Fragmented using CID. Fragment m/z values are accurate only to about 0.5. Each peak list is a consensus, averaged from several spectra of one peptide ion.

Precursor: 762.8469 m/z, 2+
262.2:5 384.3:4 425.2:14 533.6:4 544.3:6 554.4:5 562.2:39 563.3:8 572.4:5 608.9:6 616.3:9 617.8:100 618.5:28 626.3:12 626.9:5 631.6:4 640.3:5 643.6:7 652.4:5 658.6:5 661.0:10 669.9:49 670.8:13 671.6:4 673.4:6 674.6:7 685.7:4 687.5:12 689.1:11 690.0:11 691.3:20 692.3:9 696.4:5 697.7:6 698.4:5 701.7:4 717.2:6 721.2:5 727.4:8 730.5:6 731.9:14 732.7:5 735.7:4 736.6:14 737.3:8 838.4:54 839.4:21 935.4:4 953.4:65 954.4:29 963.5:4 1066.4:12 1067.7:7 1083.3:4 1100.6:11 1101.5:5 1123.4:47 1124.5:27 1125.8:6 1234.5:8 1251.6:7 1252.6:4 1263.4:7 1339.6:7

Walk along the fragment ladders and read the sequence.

Converting the precursor at m/z 762.8469 (2+) to neutral mass gives 1523.679 Da.

y series from the C-terminal end, starting value H2O + H+ (19.018):
y2 262.2: +243.2 = a gap that may be D + K/Q, or E + N, or G + W, or R + S (this step gives no order)
y3 425.2: +163.0 = Y
y4 562.2: +137.0 = H
y5 691.3: +129.1 = E
y6 838.4: +147.1 = F
y7 953.4: +115.0 = D
y8 1066.4: +113.0 = L/I
y9 1123.4: +57.0 = G
y10 1251.6: +128.2 = K/Q
Subtracting the last y ion from MH+: 273.1 = a gap that may be S + W (this step gives no order)

b series, reading in from the N-terminus, initial value a proton (1.007):
b 572.4: +571.4 = a stretch that the mass alone does not identify
b 687.5: +115.1 = D
b 963.5: +276.0 = a gap that may be E + F, or E + M(+15.99), or L/I + Y (this step gives no order)
b 1100.6: +137.1 = H
b 1263.4: +162.8 = Y
Remaining mass between the last b ion and MH+ - H2O: 243.3 = a gap that may be D + K/Q, or E + N, or G + W, or R + S (this step gives no order)

The steps fix [273.1](K/Q)GLDFEHY[243.2], where a mass stands for residues that they leave open. Any L could be I.

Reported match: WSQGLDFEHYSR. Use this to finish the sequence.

WS weighs 273.111, for the gap of 273.1.
SR weighs 243.133, for the gap of 243.2.
Total: 1523.679 Da calculated, 1523.679 Da from the precursor.

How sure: firm
Ions assigned:
262.2: y2
384.3: b3-H2O
425.2: y3
554.4: b5-H2O
562.2: y4
563.3: y4 isotope
572.4: b5
626.3: y10^2+
661.0: y11-H2O^2+
669.9: y11^2+
673.4: y5-H2O
687.5: b6
691.3: y5
692.3: y5 isotope
838.4: y6
839.4: y6 isotope
953.4: y7
954.4: y7 isotope
963.5: b8
1066.4: y8
1083.3: b9-NH3
1100.6: b9
1101.5: b9 isotope
1123.4: y9
1124.5: y9 isotope
1234.5: y10-NH3
1251.6: y10
1252.6: y10 isotope
1263.4: b10